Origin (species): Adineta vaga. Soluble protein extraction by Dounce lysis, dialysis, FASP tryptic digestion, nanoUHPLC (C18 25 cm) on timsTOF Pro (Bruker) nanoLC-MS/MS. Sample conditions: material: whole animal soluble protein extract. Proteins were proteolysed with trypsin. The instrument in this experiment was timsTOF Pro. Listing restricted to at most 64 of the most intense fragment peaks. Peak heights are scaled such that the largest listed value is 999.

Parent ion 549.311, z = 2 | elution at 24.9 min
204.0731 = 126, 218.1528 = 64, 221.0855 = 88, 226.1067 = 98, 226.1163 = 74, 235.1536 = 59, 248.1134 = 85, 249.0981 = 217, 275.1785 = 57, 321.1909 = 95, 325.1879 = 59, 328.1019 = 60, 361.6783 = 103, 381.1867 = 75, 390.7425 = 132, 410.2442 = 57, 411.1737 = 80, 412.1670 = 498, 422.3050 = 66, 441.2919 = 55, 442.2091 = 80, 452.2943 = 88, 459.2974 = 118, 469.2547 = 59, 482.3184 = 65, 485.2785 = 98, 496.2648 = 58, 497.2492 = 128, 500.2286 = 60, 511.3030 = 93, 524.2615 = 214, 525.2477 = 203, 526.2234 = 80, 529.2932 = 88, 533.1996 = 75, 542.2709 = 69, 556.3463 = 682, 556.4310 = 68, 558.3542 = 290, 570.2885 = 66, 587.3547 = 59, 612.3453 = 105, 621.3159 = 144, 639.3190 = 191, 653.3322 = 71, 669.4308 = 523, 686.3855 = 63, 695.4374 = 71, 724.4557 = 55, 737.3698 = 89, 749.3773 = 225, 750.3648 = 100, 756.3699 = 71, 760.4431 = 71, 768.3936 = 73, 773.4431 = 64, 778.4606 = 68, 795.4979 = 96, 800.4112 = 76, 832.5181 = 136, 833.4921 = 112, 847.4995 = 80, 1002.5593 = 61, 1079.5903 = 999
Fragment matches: 218.15 y2 | 459.30 y4 | 556.35 y5 | 669.43 y6 | 485.28 y8++ | 542.27 b4 | 639.32 b5 | 248.11 b2-H2O | 249.10 b2-NH3 | 411.17 b3-H2O | 412.17 b3-NH3 | 524.26 b4-H2O | 525.25 b4-NH3 | 621.32 b5-H2O | 749.38 b6-H2O | 750.36 b6-NH3
Suggested sequence: QHYLPQLAK (very high, 99%)
Modifications: none
Elemental formula: C51H80N14O13
Intensity explained: 42%
Backbone bonds with an ion: 5 of 8
Order not shown by the fragments: H2-Y3, Q6-L7, A8-K9